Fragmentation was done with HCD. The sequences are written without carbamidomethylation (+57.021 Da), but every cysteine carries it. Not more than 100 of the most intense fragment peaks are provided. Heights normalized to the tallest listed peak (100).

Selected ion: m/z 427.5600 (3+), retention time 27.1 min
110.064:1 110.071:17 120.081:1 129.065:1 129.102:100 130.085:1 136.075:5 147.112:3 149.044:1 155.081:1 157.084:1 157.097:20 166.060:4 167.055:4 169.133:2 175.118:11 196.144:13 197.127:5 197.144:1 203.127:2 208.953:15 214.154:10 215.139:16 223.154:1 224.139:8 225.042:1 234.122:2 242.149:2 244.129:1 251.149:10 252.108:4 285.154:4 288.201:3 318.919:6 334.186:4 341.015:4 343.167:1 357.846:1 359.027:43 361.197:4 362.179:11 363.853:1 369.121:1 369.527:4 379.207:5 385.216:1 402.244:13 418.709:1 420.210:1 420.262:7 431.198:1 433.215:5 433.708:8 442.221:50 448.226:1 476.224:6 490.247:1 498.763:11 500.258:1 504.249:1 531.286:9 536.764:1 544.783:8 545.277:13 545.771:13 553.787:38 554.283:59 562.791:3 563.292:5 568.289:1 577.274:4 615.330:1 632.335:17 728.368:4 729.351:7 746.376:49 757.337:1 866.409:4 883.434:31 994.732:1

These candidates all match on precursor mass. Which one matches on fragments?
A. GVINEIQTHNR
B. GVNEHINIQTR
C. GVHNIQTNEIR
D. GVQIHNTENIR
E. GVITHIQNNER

D, sequence GVQIHNTENIR.

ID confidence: high
Ions assigned:
110.071,Imm-H
129.102,a2
157.097,b2
175.118,y1
214.154,internal-QI-CO
223.154,internal-IH-CO
242.149,internal-QI
251.149,internal-IH
252.108,internal-HN
285.154,b3
288.201,y2
379.207,internal-QIH
385.216,y3-NH3
402.244,y3
433.215,y7-H2O++
433.708,y7-NH3++
442.221,y7++
490.247,y8-NH3++
498.763,y8++
531.286,y4
554.283,y9-NH3++
562.791,y9++
563.292,y9++ isotope
632.335,y5
728.368,y6-H2O
729.351,y6-NH3
746.376,y6
866.409,y7-NH3
883.434,y7